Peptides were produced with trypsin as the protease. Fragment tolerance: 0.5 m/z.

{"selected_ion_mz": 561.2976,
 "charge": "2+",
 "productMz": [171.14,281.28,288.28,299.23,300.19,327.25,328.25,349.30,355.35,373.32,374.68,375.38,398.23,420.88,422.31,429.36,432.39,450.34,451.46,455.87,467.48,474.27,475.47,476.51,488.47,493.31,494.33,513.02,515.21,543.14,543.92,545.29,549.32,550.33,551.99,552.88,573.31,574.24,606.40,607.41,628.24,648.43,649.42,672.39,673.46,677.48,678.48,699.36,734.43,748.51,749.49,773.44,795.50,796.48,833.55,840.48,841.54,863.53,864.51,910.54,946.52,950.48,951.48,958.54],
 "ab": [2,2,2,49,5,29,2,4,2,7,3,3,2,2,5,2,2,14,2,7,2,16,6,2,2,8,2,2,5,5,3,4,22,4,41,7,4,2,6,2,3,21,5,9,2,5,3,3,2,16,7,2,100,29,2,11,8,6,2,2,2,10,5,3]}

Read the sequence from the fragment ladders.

Given a precursor m/z of 561.2976 and a charge of 2+, the neutral mass equals 1120.581 Da.

y series | from C-terminus | start H2O + H+ (19.018):
y(n) 349.30: +330.28 = a gap that this step does not resolve
y(n) 450.34: +101.04 = T
y(n) 549.32: +98.98 = V
y(n) 648.43: +99.11 = V
y(n) 795.50: +147.07 = F
y(n) 958.54: +163.04 = Y
Step from the last y ion to MH+: 163.05 = Y

b ladder, starting at 1.007 for a proton, read from the N-terminus:
b2 327.25: +326.24 = a gap consistent with Y + Y
b3 474.27: +147.02 = F
b4 573.31: +99.04 = V
b5 672.39: +99.08 = V
b6 773.44: +101.05 = T
From the final b ion to the whole peptide (MH+ minus water): 330.14 = a gap that this step does not resolve

Together the steps give YYFVVT[330.28], with each open stretch written as its mass.

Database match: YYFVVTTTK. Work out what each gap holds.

Gap 330.28 -> TTK (330.190)
The peptide's calculated mass is 1120.580 Da.

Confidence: 0.99
Assigned peaks: {"299.23": "a2", "327.25": "b2", "349.30": "y3", "450.34": "y4", "451.46": "y4 M+1", "474.27": "b3", "545.29": "a4", "549.32": "y5", "550.33": "y5 M+1", "551.99": "p-H2O^2", "573.31": "b4", "574.24": "b4 M+1", "648.43": "y6", "649.42": "y6 M+1", "672.39": "b5", "673.46": "b5 M+1", "773.44": "b6", "795.50": "y7", "796.48": "y7 M+1", "958.54": "y8"}